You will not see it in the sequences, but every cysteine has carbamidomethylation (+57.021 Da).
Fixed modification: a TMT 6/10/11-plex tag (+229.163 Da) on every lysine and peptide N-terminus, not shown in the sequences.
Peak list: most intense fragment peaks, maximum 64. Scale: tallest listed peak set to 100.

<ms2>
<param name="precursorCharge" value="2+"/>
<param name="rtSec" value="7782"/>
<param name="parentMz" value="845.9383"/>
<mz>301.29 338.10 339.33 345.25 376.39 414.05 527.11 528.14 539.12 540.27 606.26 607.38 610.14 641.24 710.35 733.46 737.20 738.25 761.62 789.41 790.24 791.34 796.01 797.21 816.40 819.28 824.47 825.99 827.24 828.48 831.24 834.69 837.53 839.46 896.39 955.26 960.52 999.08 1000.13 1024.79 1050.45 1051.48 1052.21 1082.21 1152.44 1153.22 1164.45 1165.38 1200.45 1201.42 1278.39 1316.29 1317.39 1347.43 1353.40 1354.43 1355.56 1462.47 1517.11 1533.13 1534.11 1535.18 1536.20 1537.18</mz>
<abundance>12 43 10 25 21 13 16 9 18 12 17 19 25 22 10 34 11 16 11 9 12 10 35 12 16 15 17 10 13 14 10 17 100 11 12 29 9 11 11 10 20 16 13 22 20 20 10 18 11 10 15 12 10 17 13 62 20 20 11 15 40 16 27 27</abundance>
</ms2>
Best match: DFNMTGWAYK
Confidence: very high, 98%
Other candidates: none found
Formula: C73[13C]8H117N15[15N]2O20S
Explained intensity: 16%
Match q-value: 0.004
Residues whose order the peaks leave open: F2-N3, T5-G6
Explained peaks: 376.39 y1 | 539.12 y2 | 610.14 y3 | 796.01 y4 | 345.25 b1 | 606.26 b3 | 737.20 b4 | 1152.44 b8 | 797.21 y4 13C

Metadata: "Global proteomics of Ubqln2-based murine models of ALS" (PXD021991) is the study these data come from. Species listed for the study: Homo sapiens and Mus musculus. The study asks how loss or mutation of the proteasome shuttle UBQLN2, linked to familial ALS/FTD, changes the proteome of mouse neural tissue. This dataset is one TMT10-plex of hippocampus from Ubqln2 knockout and wild-type littermate male mice. It was split into 12 high-pH reversed-phase fractions, each analysed by SPS-MS3. Sample details: material: hippocampus; tmt channels: Ubqln2 knockout and wild type littermates mixed; method: TMT10-plex SPS-MS3, Orbitrap Fusion; fraction: 4. The peptides result from digestion with trypsin. Fragmentation by CID. Fragment masses are of low resolution, good to about 0.5 m/z.